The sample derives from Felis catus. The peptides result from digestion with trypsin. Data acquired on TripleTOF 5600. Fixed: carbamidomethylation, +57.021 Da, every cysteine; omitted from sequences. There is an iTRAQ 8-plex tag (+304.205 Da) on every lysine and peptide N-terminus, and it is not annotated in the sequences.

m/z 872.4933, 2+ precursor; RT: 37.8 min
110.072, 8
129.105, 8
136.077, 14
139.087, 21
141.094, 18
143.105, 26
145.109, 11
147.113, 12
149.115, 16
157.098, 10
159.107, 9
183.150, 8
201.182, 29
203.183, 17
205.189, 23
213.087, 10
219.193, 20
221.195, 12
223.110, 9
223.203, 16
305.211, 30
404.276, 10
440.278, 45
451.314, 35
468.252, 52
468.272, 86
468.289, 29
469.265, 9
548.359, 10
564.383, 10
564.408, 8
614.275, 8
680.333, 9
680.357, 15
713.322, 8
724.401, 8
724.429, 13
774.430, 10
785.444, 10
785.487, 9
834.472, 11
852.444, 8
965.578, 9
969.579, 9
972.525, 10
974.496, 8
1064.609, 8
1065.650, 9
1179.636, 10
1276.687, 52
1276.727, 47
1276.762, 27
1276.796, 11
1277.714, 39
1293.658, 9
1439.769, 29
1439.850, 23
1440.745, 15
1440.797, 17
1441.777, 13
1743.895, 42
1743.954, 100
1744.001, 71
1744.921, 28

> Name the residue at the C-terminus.
Lysine (K).

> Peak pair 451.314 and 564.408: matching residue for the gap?
For a gap of 113.094, the match is leucine or isoleucine (L/I), with residue mass 113.084.

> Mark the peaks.
y1 (451.31), y2 (564.41), y3 (724.43), y5 (965.58), y8 (1276.73), b1 (468.27), b3 (680.36), b8 (1293.66), a1 (440.28), immonium Y (136.08), whole tag (305.21)

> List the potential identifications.
YPDVLQCLK, secure

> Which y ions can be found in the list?
y1, y2, y3, y5 and y8.

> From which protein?
trypsin (LOC101085453, A0ABI7Z157), residues 154 to 162.